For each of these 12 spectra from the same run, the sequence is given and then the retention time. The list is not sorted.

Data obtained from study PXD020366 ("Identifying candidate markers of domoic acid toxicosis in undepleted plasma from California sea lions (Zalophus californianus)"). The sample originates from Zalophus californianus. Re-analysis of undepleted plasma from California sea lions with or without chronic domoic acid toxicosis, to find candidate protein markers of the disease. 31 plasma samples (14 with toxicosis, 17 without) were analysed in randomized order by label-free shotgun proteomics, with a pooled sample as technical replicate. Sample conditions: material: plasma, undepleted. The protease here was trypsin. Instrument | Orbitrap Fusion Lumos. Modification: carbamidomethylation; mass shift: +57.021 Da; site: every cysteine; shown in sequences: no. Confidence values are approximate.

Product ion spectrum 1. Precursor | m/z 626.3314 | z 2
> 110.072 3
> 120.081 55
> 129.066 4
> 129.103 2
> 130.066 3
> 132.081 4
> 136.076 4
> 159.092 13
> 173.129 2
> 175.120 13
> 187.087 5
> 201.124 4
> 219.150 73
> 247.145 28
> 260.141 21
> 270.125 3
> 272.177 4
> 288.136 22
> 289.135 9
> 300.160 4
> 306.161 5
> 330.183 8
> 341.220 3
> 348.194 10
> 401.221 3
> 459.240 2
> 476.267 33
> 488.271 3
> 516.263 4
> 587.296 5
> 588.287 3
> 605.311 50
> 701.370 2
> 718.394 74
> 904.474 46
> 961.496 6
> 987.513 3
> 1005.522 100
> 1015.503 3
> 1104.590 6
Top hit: FVTWIEGIMR (high)
Annotation:
y(1) 175.120
y(2) 306.161
y(4) 476.267
y(5) 605.311
y(6) 718.394
y(7) 904.474
y(8) 1005.522
y(9) 1104.590
b(2) 247.145
b(3) 348.194
y(2)-NH3 289.135
y(4)-NH3 459.240
y(5)-H2O 587.296
y(5)-NH3 588.287
y(6)-NH3 701.370
y(8)-H2O 987.513
b(3)-H2O 330.183
b(4)-H2O 516.263
a(2) 219.150
int(VT-CO) 173.129
int(VT) 201.124
int(TW-CO) 260.141
int(TW-H2O) 270.125
int(TW) 288.136
int(IEG) 300.160
int(TWI) 401.221
F immonium 120.081
W immonium 159.092
Recorded at 70.3 min

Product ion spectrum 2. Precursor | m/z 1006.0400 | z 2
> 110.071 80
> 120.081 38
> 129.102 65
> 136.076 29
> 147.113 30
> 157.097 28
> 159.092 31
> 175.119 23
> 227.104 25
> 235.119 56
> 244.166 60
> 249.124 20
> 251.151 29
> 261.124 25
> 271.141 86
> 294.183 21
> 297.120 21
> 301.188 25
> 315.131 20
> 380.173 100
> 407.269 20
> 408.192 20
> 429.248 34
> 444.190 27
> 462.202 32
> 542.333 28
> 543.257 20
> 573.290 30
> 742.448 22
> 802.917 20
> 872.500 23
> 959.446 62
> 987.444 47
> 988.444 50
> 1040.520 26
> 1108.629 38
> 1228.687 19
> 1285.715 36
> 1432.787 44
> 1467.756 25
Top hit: GVNLQDYLHVTNIHLFK (high)
Annotation:
y(1) 147.113
y(2) 294.183
y(3) 407.269
y(7) 872.500
y(9) 1108.629
b(2) 157.097
b(3) 271.141
b(9) 1040.520
b(13) 1467.756
b(14)++ 802.917
a(2) 129.102
H immonium 110.071
F immonium 120.081
Y immonium 136.076
Recorded at 67.3 min

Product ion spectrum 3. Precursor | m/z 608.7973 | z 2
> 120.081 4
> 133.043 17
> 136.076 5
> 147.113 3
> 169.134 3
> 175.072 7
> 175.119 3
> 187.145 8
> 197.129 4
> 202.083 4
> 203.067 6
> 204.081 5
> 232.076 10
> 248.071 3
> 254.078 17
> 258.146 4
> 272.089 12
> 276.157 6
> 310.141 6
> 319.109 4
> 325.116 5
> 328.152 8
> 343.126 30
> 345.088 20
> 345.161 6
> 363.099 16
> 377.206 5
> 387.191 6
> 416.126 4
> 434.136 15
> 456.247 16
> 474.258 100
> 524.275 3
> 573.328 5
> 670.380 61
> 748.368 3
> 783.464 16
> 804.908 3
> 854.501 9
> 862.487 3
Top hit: DSCALPVPTEK (high)
Annotation:
y(1) 147.113
y(2) 276.157
y(3) 377.206
y(4) 474.258
y(5) 573.328
y(6) 670.380
y(7) 783.464
y(8) 854.501
b(2) 203.067
b(3) 363.099
b(4) 434.136
y(2)-H2O 258.146
y(4)-H2O 456.247
b(3)-H2O 345.088
b(4)-H2O 416.126
a(2) 175.072
int(PV-CO) 169.134
int(PV) 197.129
int(CA-CO) 204.081
int(CA) 232.076
int(SC) 248.071
int(PTE-H2O) 310.141
int(SCA) 319.109
int(PTE) 328.152
int(CAL) 345.161
int(PVPTE) 524.275
C(cam) immonium 133.043
Recorded at 42.7 min

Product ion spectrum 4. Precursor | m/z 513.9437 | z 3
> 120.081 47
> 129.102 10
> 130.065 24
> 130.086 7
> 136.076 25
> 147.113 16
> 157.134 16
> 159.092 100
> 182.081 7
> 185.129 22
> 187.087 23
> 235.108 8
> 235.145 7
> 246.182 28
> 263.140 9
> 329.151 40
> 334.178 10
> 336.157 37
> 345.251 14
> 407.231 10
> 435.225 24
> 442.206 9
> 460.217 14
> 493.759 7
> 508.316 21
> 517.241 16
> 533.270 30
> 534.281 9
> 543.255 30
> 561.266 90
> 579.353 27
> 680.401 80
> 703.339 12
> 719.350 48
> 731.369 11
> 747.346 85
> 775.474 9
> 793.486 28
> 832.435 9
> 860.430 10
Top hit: RESSTWLTAYVVK (high)
Annotation:
y(1) 147.113
y(2) 246.182
y(3) 345.251
y(4) 508.316
y(5) 579.353
y(6) 680.401
y(7) 793.486
b(4) 460.217
b(5) 561.266
b(6) 747.346
b(7) 860.430
y(1)-H2O 129.102
y(1)-NH3 130.086
y(7)-H2O 775.474
b(4)-H2O 442.206
b(5)-H2O 543.255
a(5) 533.270
a(6) 719.350
a(7) 832.435
int(AY) 235.108
int(YV-CO) 235.145
int(YV) 263.140
int(AYV) 334.178
int(TAY) 336.157
int(TAYV) 435.225
Y immonium 136.076
W immonium 159.092
Recorded at 52.3 min

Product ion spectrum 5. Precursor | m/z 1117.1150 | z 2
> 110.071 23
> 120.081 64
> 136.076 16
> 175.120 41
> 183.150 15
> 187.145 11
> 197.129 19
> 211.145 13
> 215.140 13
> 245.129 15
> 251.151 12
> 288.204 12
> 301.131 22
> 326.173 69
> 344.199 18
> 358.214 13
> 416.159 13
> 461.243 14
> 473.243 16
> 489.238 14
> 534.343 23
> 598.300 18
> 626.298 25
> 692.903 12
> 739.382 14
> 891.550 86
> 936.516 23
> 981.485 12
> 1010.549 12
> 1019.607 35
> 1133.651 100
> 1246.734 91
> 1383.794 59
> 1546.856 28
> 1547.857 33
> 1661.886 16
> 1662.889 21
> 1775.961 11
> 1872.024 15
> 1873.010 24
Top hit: LTFPLDYHLNQPFIFVLR (high)
Annotation:
y(1) 175.120
y(2) 288.204
y(4) 534.343
y(7) 891.550
y(8) 1019.607
y(9) 1133.651
y(10) 1246.734
y(11) 1383.794
y(12) 1546.856
y(13) 1661.886
y(15) 1872.024
y(15)++ 936.516
b(2) 215.140
b(2)-H2O 197.129
b(3)-H2O 344.199
a(2) 187.145
int(PL-CO) 183.150
int(PL) 211.145
int(FP) 245.129
int(HL) 251.151
int(YH) 301.131
int(PLD) 326.173
int(FPL) 358.214
int(DYH) 416.159
int(FPLD) 473.243
int(PLDY) 489.238
int(PLDYH) 626.298
int(PLDYHL) 739.382
H immonium 110.071
F immonium 120.081
Y immonium 136.076
y(12) isotope 1547.857
y(13) isotope 1662.889
Recorded at 74.4 min

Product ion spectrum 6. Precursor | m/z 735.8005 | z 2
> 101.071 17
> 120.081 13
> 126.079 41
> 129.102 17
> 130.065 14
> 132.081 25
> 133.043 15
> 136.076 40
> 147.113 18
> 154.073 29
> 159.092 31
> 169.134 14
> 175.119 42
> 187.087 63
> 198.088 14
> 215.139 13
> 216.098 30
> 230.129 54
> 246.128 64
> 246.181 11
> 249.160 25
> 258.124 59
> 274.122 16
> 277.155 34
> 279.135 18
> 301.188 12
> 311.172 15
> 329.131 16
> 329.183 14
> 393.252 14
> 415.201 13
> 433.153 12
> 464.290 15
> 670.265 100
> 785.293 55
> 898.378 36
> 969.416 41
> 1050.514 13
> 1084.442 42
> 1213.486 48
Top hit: AWEDALDGYCDR (high)
Annotation:
y(1) 175.119
y(5) 670.265
y(6) 785.293
y(7) 898.378
y(8) 969.416
y(9) 1084.442
y(10) 1213.486
b(2) 258.124
y(3)-NH3 433.153
a(2) 230.129
C(cam) immonium 133.043
Y immonium 136.076
W immonium 159.092
Recorded at 56.4 min

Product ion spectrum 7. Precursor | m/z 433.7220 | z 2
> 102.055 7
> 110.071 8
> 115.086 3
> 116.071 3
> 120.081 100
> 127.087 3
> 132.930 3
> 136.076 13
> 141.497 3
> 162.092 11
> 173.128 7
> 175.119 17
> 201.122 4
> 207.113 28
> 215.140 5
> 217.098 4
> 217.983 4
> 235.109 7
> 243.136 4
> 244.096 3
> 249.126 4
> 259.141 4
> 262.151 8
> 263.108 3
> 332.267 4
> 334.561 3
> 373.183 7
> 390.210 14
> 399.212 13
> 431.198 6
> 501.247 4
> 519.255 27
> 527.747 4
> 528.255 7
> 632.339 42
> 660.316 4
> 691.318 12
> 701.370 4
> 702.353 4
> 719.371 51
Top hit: FSLENTR (high)
Annotation:
y(1) 175.119
y(3) 390.210
y(4) 519.255
y(5) 632.339
y(6) 719.371
b(2) 235.109
y(2)-NH3 259.141
y(3)-NH3 373.183
y(4)-H2O 501.247
b(2)-H2O 217.098
a(2) 207.113
int(SL-CO) 173.128
int(SL) 201.122
int(LE-CO) 215.140
int(LE) 243.136
int(EN) 244.096
E immonium 102.055
F immonium 120.081
Recorded at 35.1 min

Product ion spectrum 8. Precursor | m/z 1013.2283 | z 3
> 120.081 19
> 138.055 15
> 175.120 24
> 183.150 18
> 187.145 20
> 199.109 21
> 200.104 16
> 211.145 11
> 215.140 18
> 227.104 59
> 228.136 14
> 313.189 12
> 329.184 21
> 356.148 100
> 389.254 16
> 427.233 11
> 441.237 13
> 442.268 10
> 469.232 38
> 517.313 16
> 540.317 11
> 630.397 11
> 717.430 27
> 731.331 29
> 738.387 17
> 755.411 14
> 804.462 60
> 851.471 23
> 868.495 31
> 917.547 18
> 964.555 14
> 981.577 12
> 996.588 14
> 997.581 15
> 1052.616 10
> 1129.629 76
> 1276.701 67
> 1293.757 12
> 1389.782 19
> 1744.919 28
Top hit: TLNLAQNLLAQLPEELFDPLSSLQTLR (high)
Annotation:
y(1) 175.120
y(3) 389.254
y(4) 517.313
y(5) 630.397
y(6) 717.430
y(7) 804.462
y(8) 917.547
y(10) 1129.629
y(11) 1276.701
y(12) 1389.782
y(15) 1744.919
b(2) 215.140
b(3) 329.184
b(4) 442.268
b(7) 755.411
b(8) 868.495
b(9) 981.577
b(10) 1052.616
b(12) 1293.757
y(9)-H2O 996.588
y(9)-NH3 997.581
b(7)-NH3 738.387
b(8)-NH3 851.471
b(9)-NH3 964.555
a(2) 187.145
int(LP-CO) 183.150
int(PE-CO) 199.109
int(AQ) 200.104
int(LP) 211.145
int(PE) 227.104
int(LN) 228.136
int(LAQ) 313.189
int(PEE) 356.148
int(NLAQ) 427.233
int(LPEE) 469.232
int(PEELFD) 731.331
F immonium 120.081
Recorded at 78.3 min

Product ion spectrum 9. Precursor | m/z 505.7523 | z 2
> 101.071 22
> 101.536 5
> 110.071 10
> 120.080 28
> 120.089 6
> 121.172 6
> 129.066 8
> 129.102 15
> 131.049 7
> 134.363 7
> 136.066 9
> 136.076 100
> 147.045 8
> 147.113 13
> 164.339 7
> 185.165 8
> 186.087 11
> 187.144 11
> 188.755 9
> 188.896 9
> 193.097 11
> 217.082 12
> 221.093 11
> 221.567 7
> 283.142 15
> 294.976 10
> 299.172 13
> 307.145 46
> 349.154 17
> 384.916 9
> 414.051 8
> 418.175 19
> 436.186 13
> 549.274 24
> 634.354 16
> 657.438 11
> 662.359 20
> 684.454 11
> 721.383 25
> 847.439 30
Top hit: YGQILECK (high)
Annotation:
y(1) 147.113
y(2) 307.145
y(3) 436.186
y(4) 549.274
y(5) 662.359
y(7) 847.439
b(2) 221.093
b(3) 349.154
y(1)-H2O 129.102
y(3)-H2O 418.175
a(2) 193.097
int(GQ) 186.087
int(GQI) 299.172
Q immonium 101.071
Y immonium 136.076
Recorded at 35.0 min

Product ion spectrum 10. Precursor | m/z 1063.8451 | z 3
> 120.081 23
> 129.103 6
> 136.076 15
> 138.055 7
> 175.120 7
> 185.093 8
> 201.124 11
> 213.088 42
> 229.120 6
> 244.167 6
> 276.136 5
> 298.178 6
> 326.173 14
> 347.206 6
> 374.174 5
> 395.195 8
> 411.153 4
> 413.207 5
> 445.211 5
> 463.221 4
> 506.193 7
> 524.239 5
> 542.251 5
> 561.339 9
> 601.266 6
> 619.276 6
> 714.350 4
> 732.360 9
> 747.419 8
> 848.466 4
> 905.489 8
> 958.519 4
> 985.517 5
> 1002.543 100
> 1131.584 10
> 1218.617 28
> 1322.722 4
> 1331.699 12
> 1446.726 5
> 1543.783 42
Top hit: EVYASSIFQDDFMIPDISEPGTWTITAR (high)
Annotation:
y(1) 175.120
y(3) 347.206
y(5) 561.339
y(6) 747.419
y(7) 848.466
y(8) 905.489
y(9) 1002.543
y(10) 1131.584
y(11) 1218.617
y(12) 1331.699
y(13) 1446.726
y(14) 1543.783
b(2) 229.120
b(4) 463.221
y(9)-NH3 985.517
b(3)-H2O 374.174
b(4)-H2O 445.211
b(6)-H2O 619.276
b(7)-H2O 732.360
a(2) 201.124
int(PD-CO) 185.093
int(PD) 213.088
int(FQ) 276.136
int(IPD) 326.173
int(PDIS) 413.207
int(FQDD) 506.193
int(PDISE) 542.251
F immonium 120.081
Y immonium 136.076
Recorded at 77.5 min

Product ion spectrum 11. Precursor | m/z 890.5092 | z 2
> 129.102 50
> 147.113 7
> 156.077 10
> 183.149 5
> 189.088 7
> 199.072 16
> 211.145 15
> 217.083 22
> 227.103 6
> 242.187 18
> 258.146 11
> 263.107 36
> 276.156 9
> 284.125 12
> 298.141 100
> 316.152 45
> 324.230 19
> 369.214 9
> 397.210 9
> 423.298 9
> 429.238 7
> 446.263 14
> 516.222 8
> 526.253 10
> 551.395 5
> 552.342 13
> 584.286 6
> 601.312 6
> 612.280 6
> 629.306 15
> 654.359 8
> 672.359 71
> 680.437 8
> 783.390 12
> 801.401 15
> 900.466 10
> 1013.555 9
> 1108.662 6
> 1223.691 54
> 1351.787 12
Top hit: DTVIKPLLVEPEGIEK (high)
Annotation:
y(1) 147.113
y(2) 276.156
y(4) 446.263
y(6) 672.359
y(7) 801.401
y(8) 900.466
y(9) 1013.555
y(11) 1223.691
y(12) 1351.787
b(2) 217.083
b(3) 316.152
b(4) 429.238
b(10) 1108.662
y(1)-H2O 129.102
y(2)-H2O 258.146
y(7)-H2O 783.390
b(2)-H2O 199.072
b(3)-H2O 298.141
a(2) 189.088
int(PL-CO) 183.149
int(PL) 211.145
int(EP) 227.103
int(IK) 242.187
int(PEG) 284.125
int(PLL) 324.230
int(PEGI) 397.210
int(PLLV) 423.298
int(PEGIE) 526.253
int(PLLVE) 552.342
Recorded at 58.8 min

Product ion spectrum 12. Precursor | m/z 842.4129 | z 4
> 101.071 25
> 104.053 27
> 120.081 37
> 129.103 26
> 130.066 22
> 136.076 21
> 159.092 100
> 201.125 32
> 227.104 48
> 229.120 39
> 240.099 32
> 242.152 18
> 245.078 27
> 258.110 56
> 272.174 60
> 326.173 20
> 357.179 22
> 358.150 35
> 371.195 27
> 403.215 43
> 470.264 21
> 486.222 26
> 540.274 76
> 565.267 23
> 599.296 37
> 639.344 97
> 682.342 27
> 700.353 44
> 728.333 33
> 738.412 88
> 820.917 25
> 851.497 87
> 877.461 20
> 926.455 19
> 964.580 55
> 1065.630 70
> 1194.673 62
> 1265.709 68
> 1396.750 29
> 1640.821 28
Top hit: VEQELTPEMLQEWLDEMAETLLVVHMPR (high)
Annotation:
y(2) 272.174
y(3) 403.215
y(4) 540.274
y(5) 639.344
y(6) 738.412
y(7) 851.497
y(8) 964.580
y(9) 1065.630
y(10) 1194.673
y(11) 1265.709
y(12) 1396.750
y(14) 1640.821
y(14)++ 820.917
y(15)++ 877.461
b(2) 229.120
b(3) 357.179
b(4) 486.222
b(6) 700.353
b(8) 926.455
b(6)-H2O 682.342
a(2) 201.125
int(PE) 227.104
int(EQ-H2O) 240.099
int(LQ) 242.152
int(DE) 245.078
int(EQ) 258.110
int(QEL) 371.195
int(PEMLQE) 728.333
Q immonium 101.071
M immonium 104.053
W immonium 159.092
Recorded at 78.2 min